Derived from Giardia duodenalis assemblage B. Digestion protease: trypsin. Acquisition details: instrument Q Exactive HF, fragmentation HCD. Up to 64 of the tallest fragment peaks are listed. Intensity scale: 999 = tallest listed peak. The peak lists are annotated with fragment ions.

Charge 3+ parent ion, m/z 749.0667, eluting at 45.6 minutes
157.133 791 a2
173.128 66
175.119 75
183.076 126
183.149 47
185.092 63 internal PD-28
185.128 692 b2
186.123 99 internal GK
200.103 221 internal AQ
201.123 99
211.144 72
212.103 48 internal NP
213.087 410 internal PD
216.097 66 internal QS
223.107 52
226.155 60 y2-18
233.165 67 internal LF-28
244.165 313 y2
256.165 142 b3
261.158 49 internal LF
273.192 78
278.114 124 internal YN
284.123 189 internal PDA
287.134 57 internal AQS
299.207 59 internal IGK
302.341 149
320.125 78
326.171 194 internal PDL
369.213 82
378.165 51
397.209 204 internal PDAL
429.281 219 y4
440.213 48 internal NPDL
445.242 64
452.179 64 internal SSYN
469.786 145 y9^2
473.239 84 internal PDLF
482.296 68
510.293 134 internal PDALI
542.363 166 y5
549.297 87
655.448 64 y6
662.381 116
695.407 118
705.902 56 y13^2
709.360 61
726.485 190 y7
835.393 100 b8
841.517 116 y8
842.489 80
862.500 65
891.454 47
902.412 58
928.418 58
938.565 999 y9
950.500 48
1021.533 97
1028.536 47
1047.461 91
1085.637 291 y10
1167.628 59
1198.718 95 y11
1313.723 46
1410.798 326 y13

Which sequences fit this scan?
  ALAQSSYNPDLFPDALIGKPK: 0.99

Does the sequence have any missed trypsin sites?
Missed sites: 0.

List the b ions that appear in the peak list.
b2, b3 and b8.

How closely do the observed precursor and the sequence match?
The theoretical m/z is 749.0670, which gives an error of -0.3 ppm.

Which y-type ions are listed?
y2, y4, y5, y6, y7, y8, y9, y10, y11 and y13.